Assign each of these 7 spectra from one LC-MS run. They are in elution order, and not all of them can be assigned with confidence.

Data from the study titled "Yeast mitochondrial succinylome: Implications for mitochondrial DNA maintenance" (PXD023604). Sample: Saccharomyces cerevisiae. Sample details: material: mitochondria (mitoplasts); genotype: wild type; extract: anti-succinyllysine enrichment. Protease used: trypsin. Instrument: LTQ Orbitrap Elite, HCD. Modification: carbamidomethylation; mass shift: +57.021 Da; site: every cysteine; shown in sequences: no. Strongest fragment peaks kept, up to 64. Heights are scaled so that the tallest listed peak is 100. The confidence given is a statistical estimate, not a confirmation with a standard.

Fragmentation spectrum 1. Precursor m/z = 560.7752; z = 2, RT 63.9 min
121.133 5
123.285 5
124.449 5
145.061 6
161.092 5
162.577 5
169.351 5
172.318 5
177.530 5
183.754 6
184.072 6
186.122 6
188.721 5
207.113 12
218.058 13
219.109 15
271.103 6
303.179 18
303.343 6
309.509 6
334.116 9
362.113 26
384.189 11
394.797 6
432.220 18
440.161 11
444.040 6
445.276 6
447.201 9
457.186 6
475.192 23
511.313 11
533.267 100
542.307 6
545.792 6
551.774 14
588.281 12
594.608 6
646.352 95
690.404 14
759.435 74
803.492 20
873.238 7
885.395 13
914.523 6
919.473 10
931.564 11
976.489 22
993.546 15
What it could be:
- GSGCLITEGAR 0.99
Backbone bonds with an ion: 7 of 10
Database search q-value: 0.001
Observed mass: 1119.536 Da
Stretches of unproven order: G1-S2, G9-R11
Peak identities: b2 (145.061); b3-H2O (184.072); internal GC (218.058); y3 (303.179); a4 (334.116); b4 (362.113); y4 (432.220); a5 (447.201); b5-H2O (457.186); b5 (475.192); y5 (533.267); precursor-H2O 2+ (551.774); b6 (588.281); y6 (646.352); y7 (759.435); y8 (919.473); y9 (976.489)

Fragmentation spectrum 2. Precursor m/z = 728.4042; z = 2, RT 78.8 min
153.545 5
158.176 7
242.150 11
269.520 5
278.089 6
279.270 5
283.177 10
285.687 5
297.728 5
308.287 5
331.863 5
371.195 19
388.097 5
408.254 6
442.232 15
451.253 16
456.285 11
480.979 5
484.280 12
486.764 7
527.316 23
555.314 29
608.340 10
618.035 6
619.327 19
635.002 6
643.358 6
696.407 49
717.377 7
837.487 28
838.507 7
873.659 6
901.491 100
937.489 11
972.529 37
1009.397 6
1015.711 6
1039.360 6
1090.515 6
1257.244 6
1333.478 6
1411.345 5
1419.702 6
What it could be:
- GLAELAPGKPVTM(ox)R 0.90
Backbone bonds with an ion: 6 of 13
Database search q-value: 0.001
Observed mass: 1454.794 Da
Stretches of unproven order: G1-L2, P7-K9, P10-R14
Peak identities: b3 (242.150); internal PGK (283.177); b4 (371.195); y8 2+ (451.253); a5 (456.285); b5 (484.280); y9 2+ (486.764); b6 (555.314); y5 (619.327); y12 2+ (643.358); precursor-CH4SO 2+ (696.407); b9 (837.487); y8 (901.491); y9 (972.529)

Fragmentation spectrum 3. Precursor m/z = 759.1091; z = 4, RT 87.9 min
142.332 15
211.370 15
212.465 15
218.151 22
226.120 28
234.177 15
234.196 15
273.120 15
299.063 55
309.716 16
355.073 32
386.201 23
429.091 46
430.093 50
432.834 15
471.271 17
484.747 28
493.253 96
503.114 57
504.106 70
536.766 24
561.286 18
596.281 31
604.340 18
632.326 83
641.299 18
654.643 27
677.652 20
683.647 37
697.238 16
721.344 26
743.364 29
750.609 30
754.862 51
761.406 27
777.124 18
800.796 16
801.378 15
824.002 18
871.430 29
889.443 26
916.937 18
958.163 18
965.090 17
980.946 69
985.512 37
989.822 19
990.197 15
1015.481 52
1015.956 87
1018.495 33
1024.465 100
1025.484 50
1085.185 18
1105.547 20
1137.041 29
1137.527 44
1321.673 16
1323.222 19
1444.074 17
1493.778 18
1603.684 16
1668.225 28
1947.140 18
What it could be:
- GKGHFDTGYK(succ)SGVHM(ox)IESPQQAEDVAK with an M+1 precursor 0.30
- GK(succ)GHFDTGYKSGVHM(ox)IESPQQAEDVAK with an M+1 precursor 0.05
- another sequence or form 0.65
Observed mass: 3032.407 Da (M+1 peak)
Peak identities for the first candidate: y2 (218.151); b3-NH3 (226.120); y9-NH3 2+ (484.747); y9 2+ (493.253); y10 2+ (536.766); y5 (561.286); b10 2+ (596.281); y6 (632.326); y7-NH3 (743.364); y8-NH3 (871.430); b17 2+ (980.946); y9 (985.512); b18-NH3 2+ (1015.956); b18 2+ (1024.465); y20-NH3 2+ (1137.041)

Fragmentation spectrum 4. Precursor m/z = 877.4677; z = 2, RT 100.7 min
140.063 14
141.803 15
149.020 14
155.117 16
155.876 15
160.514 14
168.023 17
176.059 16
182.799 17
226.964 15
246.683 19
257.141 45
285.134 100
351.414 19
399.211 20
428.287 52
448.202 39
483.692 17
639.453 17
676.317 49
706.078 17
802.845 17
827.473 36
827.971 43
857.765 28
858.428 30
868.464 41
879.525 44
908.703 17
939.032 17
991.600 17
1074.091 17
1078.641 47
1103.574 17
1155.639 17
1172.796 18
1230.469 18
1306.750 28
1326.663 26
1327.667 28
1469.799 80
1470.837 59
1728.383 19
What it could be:
- HFYK(succ)SLPQGPAPAIK 0.40
- another sequence or form 0.60
Observed mass: 1752.921 Da
Peak identities: a2 (257.141); b2 (285.134); y4 (428.287); b3 (448.202); b4 (676.317); b6-H2O (858.428); precursor-H2O 2+ (868.464); y10 (991.600); y11 (1078.641); y12 (1306.750); b11 (1326.663); b11 isotope (1327.667); y13 (1469.799)

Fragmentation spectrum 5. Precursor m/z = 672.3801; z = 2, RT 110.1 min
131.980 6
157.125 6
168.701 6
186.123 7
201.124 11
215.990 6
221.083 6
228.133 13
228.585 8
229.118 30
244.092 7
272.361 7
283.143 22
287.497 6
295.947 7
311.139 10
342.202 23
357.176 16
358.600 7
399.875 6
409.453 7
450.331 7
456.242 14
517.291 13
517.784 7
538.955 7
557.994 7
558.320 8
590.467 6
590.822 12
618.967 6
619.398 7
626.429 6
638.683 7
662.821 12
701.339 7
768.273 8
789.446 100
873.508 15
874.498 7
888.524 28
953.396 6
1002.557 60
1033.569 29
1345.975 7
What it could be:
- DLINVGGTQSVIK 0.70
- another sequence or form 0.30
Observed mass: 1342.746 Da
Peak identities: a2 (201.124); internal IN (228.133); b2 (229.118); b3 (342.202); b4 (456.242); y11 2+ (558.320); y8 (789.446); y10 (1002.557)

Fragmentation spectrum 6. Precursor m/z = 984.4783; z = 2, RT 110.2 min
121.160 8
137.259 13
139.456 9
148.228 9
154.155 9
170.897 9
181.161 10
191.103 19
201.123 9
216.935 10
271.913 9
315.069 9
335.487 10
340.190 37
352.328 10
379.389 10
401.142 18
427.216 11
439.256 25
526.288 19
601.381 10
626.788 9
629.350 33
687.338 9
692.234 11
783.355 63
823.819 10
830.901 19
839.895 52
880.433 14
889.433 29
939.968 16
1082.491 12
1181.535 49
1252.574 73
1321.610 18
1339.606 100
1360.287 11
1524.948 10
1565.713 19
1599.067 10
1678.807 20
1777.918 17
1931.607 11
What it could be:
- NDGNPQTHAFVASPELVTA 0.90
Backbone bonds with an ion: 8 of 18
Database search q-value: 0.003
Observed mass: 1966.942 Da
Stretches of unproven order: N1-N4, P5-V11, P14-E15
Peak identities: y2 (191.103); internal VT (201.123); internal PEL (340.190); b4 (401.142); internal PELV (439.256); b12 2+ (626.788); y6 (629.350); b15 2+ (783.355); b16-H2O 2+ (830.901); b16 2+ (839.895); b17-H2O 2+ (880.433); b17 2+ (889.433); b18 2+ (939.968); b11 (1181.535); b12 (1252.574); b13-H2O (1321.610); b13 (1339.606); b15 (1565.713); b16 (1678.807)

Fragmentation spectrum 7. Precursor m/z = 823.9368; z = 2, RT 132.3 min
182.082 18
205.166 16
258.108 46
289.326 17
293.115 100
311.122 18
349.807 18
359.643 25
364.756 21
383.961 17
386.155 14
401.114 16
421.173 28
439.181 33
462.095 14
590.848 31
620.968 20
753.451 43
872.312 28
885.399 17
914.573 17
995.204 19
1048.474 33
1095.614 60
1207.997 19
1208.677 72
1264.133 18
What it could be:
- LQGIK(succ)LLDNIQEY 0.40
- another sequence or form 0.60
Observed mass: 1645.859 Da
Peak identities: y1 (182.082); internal QE (258.108); y2-H2O (293.115); y2 (311.122); y3-H2O (421.173); y3 (439.181); b6 (753.451); b9 (1095.614); b10 (1208.677)